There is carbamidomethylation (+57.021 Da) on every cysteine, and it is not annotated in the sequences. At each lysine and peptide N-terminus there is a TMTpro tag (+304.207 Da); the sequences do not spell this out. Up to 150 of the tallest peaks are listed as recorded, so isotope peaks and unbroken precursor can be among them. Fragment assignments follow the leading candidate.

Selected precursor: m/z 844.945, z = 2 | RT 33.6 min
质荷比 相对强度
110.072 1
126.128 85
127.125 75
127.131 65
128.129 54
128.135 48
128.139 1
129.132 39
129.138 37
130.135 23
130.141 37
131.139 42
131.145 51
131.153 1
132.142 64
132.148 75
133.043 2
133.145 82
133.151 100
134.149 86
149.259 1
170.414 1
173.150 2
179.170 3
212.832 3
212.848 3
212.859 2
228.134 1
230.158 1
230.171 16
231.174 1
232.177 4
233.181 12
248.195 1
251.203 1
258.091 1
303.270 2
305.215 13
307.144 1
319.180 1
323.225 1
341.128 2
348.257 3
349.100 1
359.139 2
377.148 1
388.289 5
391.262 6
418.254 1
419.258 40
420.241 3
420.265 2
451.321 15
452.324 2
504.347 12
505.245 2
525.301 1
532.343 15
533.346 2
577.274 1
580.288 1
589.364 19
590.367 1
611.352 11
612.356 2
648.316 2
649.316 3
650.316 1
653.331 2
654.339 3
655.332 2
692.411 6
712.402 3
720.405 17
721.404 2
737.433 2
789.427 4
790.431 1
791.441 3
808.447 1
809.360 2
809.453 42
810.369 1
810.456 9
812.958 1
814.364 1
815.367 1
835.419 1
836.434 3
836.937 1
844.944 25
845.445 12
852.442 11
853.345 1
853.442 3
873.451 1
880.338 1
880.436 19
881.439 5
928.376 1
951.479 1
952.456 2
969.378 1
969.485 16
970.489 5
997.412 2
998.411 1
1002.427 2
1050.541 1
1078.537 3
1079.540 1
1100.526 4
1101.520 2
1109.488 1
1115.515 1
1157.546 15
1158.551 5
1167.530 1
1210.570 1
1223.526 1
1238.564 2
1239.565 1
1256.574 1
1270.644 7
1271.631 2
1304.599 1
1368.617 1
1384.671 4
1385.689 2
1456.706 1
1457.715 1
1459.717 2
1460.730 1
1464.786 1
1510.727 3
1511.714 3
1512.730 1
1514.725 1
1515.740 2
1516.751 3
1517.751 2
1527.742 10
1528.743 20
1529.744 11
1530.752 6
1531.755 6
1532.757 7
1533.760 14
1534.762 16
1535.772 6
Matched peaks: 451.321 (y1+), 611.352 (y2+), 712.402 (y3+), 809.453 (y4+), 969.485 (y5+), 1100.526 (y6+), 1157.546 (y7+), 419.258 (b1+), 532.343 (b2+), 589.364 (b3+), 720.405 (b4+), 880.436 (b5+), 1078.537 (b7+), 1238.564 (b8+), 791.441 (y4-H2O+), 951.479 (y5-H2O+), 952.456 (y5-NH3+), 391.262 (a1+), 504.347 (a2+), 692.411 (a4+), 852.442 (a5+), 1050.541 (a7+), 1210.570 (a8+), 836.434 (precursor-NH3++), 844.944 (precursor++), 258.091 (int. CP), 341.128 (int. CPT-H2O), 349.100 (int. GMC), 359.139 (int. CPT), 133.043 (immonium C(cam)), 305.215 (whole tag), 126.128 (reporter), 127.125 (reporter), 127.131 (reporter), 128.129 (reporter), 128.135 (reporter), 128.139 (reporter), 129.132 (reporter), 129.138 (reporter), 130.135 (reporter), 130.141 (reporter), 131.139 (reporter), 131.145 (reporter), 132.142 (reporter), 132.148 (reporter), 133.145 (reporter), 133.151 (reporter), 134.149 (reporter), 420.265 (b1+ M+1), 452.324 (y1+ M+1), 533.346 (b2+ M+1), 590.367 (b3+ M+1), 612.356 (y2+ M+1), 721.404 (b4+ M+1), 810.456 (y4+ M+1), 836.937 (precursor-NH3++ M+1), 845.445 (precursor++ M+1), 853.442 (a5+ M+1), 881.439 (b5+ M+1), 970.489 (y5+ M+1), 1079.540 (b7+ M+1), 1101.520 (y6+ M+1), 1158.551 (y7+ M+1), 1239.565 (b8+ M+1)
Best candidate: NIGMCPTCK [secure, 99%]
Mods: only the fixed ones
Formula: C58[13C]14H123N15[15N]4O20S3
Bonds covered: 8 of 8
Protein: TRAF-type zinc finger domain-containing protein 1 (TRAFD1, O14545)
Residues: 35-43
Organism: Homo sapiens
Neutral mass: 1687.875 Da

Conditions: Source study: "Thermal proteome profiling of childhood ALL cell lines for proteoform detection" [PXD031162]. Organism of origin: Homo sapiens. Conditions of this sample: material: cells; health: childhood B cell precursor acute lymphoblastic leukemia; extract: soluble protein after heat treatment; fraction: 56. The digesting enzyme was trypsin. For these measurements the instrument was Q Exactive HF and fragmentation was done by HCD.